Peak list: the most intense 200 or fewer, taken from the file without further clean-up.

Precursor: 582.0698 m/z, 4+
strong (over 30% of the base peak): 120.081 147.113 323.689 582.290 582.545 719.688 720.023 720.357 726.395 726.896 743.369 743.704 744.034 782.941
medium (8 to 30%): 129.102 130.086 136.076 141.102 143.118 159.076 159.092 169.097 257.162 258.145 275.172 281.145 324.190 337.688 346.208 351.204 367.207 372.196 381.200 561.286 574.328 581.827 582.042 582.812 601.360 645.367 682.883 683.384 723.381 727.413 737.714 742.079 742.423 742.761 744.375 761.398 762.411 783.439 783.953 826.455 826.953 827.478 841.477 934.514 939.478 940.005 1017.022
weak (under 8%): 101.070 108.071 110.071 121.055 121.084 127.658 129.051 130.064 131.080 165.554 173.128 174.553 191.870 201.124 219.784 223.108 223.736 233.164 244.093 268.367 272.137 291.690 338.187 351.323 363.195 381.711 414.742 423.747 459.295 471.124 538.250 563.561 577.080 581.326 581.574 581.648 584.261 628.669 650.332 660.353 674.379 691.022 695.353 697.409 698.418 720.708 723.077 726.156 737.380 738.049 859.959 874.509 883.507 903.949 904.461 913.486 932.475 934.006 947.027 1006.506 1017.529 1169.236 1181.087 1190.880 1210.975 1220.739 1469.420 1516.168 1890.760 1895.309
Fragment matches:
  147.113 y1
  275.172 y2
  346.208 y3
  459.295 y4
  574.328 y5
  645.367 y6
  601.360 y11 2+
  682.883 y12 2+
  726.395 y13 2+
  782.941 y14 2+
  826.455 y15 2+
  723.077 y19 3+
  742.079 y20 3+
  159.076 b2
  258.145 b3
  561.286 b5
  281.145 b5 2+
  337.688 b6 2+
  761.398 b7
  381.200 b7 2+
  934.006 b17 2+
  129.102 y1-H2O
  130.086 y1-NH3
  257.162 y2-H2O
  827.478 y8-H2O
  674.379 y12-NH3 2+
  272.137 b5-H2O 2+
  372.196 b7-H2O 2+
  131.080 a2
  173.128 int IS-CO
  201.124 int IS
  101.070 imm(Q)
  136.076 imm(Y)
  338.187 b6 2+ M+1
  683.384 y12 2+ M+1
  726.896 y13 2+ M+1
  783.439 y14 2+ M+1
  826.953 y15 2+ M+1
ID: TGVRM[Oxidation]ISLSYSRISLADIAQK (very strong, 99%)
Formula: C100H173N29O32S | Precursor error: -0.9 ppm | Protein: 26S proteasome non-ATPase regulatory subunit 3 (PSMD3, O43242) | Position in protein: 405-425 | Taxon: Homo sapiens | Stretches of unproven order: R4-M5, S11-L15

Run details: Sample source (organism): Homo sapiens. The proteins had been digested by trypsin. The technique used to fragment the peptides was HCD.